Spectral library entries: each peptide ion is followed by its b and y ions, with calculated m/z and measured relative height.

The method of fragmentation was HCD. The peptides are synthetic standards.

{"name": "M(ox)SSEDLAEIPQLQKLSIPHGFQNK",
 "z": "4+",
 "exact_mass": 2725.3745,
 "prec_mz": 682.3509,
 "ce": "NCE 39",
 "masses": [147.113, 195.111, 235.075, 244.126, 261.156, 314.171, 322.107, 365.685, 389.214, 414.212, 451.149, 536.283, 566.176, 578.993, 593.304, 634.859, 679.260, 683.381, 730.363, 750.297, 755.430, 827.416, 860.454, 867.986, 879.340, 940.500, 1027.532, 1140.616, 1268.711, 1396.770, 1509.854],
 "heights": [17, 3, 37, 4, 26, 14, 6, 13, 7, 13, 5, 8, 18, 10, 42, 3, 4, 12, 22, 5, 6, 100, 4, 20, 5, 8, 17, 15, 10, 3, 3],
 "label": ["y1", "y3^2+", "b2", "y6^3+", "y2", "y8^3+", "b3", "y6^2+", "y3", "y7^2+", "b4", "y4", "b5", "y15^3+", "y5", "y11^2+", "b6", "y18^3+", "y6", "b7", "y13^2+", "y7", "y23^3+", "y15^2+", "b8", "y8", "y9", "y10", "y11", "y12", "y13"]}

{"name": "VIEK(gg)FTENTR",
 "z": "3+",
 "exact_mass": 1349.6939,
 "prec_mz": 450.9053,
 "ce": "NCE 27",
 "masses": [175.119, 213.160, 276.167, 310.654, 342.202, 390.210, 505.257, 519.252, 569.778, 620.300, 626.320, 767.368, 1009.506],
 "heights": [9, 34, 9, 3, 3, 45, 33, 63, 31, 78, 21, 100, 9],
 "label": ["y1", "b2", "y2", "y5^2+", "b3", "y3", "y7^2+", "y4", "y8^2+", "y5", "y9^2+", "y6", "y7"]}

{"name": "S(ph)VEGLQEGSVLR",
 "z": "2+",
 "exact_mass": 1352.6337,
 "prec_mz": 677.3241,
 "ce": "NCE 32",
 "masses": [175.119, 267.074, 288.203, 387.271, 394.717, 396.117, 451.259, 453.138, 474.303, 531.325, 544.291, 660.367, 788.426, 901.510, 958.532, 1087.574, 1186.643],
 "heights": [10, 9, 8, 6, 2, 6, 2, 4, 7, 45, 3, 55, 81, 24, 100, 31, 1],
 "label": ["y1", "b2", "y2", "y3", "y7^2+", "b3", "y8^2+", "b4", "y4", "y5", "y10^2+", "y6", "y7", "y8", "y9", "y10", "y11"]}

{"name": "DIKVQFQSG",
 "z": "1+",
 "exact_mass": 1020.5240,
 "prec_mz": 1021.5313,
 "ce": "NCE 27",
 "masses": [291.130, 357.213, 438.198, 456.282, 566.257, 584.340, 665.325, 731.409, 793.420, 859.467, 906.504, 946.499],
 "heights": [12, 23, 10, 100, 40, 99, 22, 72, 50, 69, 27, 32],
 "label": ["y3", "b3", "y4", "b4", "y5", "b5", "y6", "b6", "y7", "b7", "y8", "b8"]}

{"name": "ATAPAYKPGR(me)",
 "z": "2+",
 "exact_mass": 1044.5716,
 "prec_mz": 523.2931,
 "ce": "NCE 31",
 "masses": [173.092, 189.135, 317.687, 341.182, 343.209, 353.206, 401.732, 412.219, 437.251, 471.304, 487.775, 575.282, 634.367, 705.404, 802.457, 873.494],
 "heights": [4, 2, 2, 1, 16, 4, 100, 1, 30, 10, 3, 1, 17, 13, 37, 7],
 "label": ["b2", "y1", "y5^2+", "b4", "y3", "y6^2+", "y7^2+", "b5", "y8^2+", "y4", "y9^2+", "b6", "y5", "y6", "y7", "y8"]}

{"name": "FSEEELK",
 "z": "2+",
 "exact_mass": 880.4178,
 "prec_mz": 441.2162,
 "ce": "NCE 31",
 "masses": [147.113, 235.108, 260.197, 389.239, 518.282, 647.325, 734.357],
 "heights": [14, 12, 29, 10, 17, 38, 100],
 "label": ["y1", "b2", "y2", "y3", "y4", "y5", "y6"]}

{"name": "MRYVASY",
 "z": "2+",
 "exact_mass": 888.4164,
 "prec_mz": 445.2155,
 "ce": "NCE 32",
 "masses": [182.081, 269.113, 288.149, 340.150, 451.212, 550.281, 621.318, 708.350, 758.383],
 "heights": [100, 42, 18, 1, 19, 40, 65, 39, 2],
 "label": ["y1", "y2", "b2", "y3", "b3", "b4", "b5", "b6", "y6"]}

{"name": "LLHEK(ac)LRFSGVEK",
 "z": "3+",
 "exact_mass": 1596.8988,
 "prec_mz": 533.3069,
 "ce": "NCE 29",
 "masses": [147.113, 227.175, 276.155, 364.234, 468.269, 553.322, 612.348, 617.843, 661.883, 663.382, 686.373, 726.404, 742.915, 935.531, 1105.636],
 "heights": [21, 9, 3, 11, 1, 8, 12, 40, 9, 3, 100, 17, 11, 1, 1],
 "label": ["y1", "b2", "y2", "b3", "y8^2+", "y9^2+", "b10^2+", "y10^2+", "b11^2+", "b5", "y11^2+", "b12^2+", "y12^2+", "y8", "y9"]}

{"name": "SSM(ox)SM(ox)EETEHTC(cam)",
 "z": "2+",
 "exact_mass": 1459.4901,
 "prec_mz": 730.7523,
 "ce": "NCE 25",
 "masses": [179.048, 280.096, 322.107, 409.139, 417.155, 546.198, 556.174, 570.203, 641.732, 643.720, 647.245, 685.217, 687.236, 776.288, 814.259, 905.331, 1052.366, 1139.398],
 "heights": [22, 28, 22, 12, 30, 24, 21, 9, 25, 100, 57, 15, 31, 26, 28, 58, 42, 90],
 "label": ["y1", "y2", "b3", "b4", "y3", "y4", "b5", "y9^2+", "b11^2+", "y10^2+", "y5", "b6", "y11^2+", "y6", "b7", "y7", "y8", "y9"]}

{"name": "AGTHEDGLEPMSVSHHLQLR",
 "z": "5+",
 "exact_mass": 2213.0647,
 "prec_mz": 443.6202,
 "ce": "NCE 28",
 "masses": [129.066, 175.119, 288.203, 333.706, 359.537, 391.177, 402.235, 416.262, 435.568, 445.751, 455.699, 495.286, 496.215, 504.225, 529.346, 538.802, 604.322, 611.242, 652.848, 666.405, 668.263, 781.348, 803.464, 890.495, 910.390, 1076.596],
 "heights": [2, 7, 3, 12, 3, 4, 17, 10, 20, 35, 13, 17, 2, 7, 23, 100, 22, 2, 24, 42, 21, 33, 8, 15, 21, 2],
 "label": ["b2", "y1", "y2", "y5^2+", "y9^3+", "b8^2+", "y6^2+", "y3", "y11^3+", "y7^2+", "b9^2+", "y8^2+", "b5", "b10^2+", "y4", "y9^2+", "y10^2+", "b6", "y11^2+", "y5", "b7", "b8", "y6", "y7", "b9", "y9"]}

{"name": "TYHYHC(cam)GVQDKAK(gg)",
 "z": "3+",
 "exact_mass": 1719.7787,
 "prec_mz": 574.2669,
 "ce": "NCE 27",
 "masses": [261.156, 265.118, 332.193, 351.653, 401.725, 402.177, 431.669, 460.179, 460.288, 509.714, 565.241, 573.743, 575.315, 578.780, 631.256, 660.312, 695.304, 702.299, 703.373, 728.841, 730.822, 802.442, 810.373, 859.463, 919.352, 1018.420, 1019.494, 1156.553],
 "heights": [9, 13, 6, 5, 3, 16, 9, 31, 6, 40, 5, 14, 26, 9, 7, 32, 4, 15, 37, 100, 8, 9, 6, 14, 7, 7, 8, 4],
 "label": ["y1", "b2", "y2", "b5^2+", "y6^2+", "b3", "b6^2+", "b7^2+", "y3", "b8^2+", "b4", "b9^2+", "y4", "y9^2+", "b10^2+", "y10^2+", "b11^2+", "b5", "y5", "y11^2+", "b12^2+", "y6", "y12^2+", "y7", "b7", "b8", "y8", "y9"]}

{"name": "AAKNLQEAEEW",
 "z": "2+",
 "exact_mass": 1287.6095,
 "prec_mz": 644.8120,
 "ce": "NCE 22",
 "masses": [143.081, 205.097, 334.140, 378.206, 385.219, 413.725, 463.182, 478.246, 498.303, 534.219, 542.767, 573.775, 626.362, 663.262, 755.405, 791.321, 826.442, 904.405, 955.484, 1018.448, 1084.527, 1146.543],
 "heights": [3, 97, 39, 2, 3, 5, 11, 20, 20, 12, 36, 2, 32, 22, 28, 12, 35, 2, 78, 3, 100, 7],
 "label": ["b2", "y1", "y2", "b7^2+", "b4", "b8^2+", "y3", "b9^2+", "b5", "y4", "b10^2+", "y9^2+", "b6", "y5", "b7", "y6", "b8", "y7", "b9", "y8", "b10", "y9"]}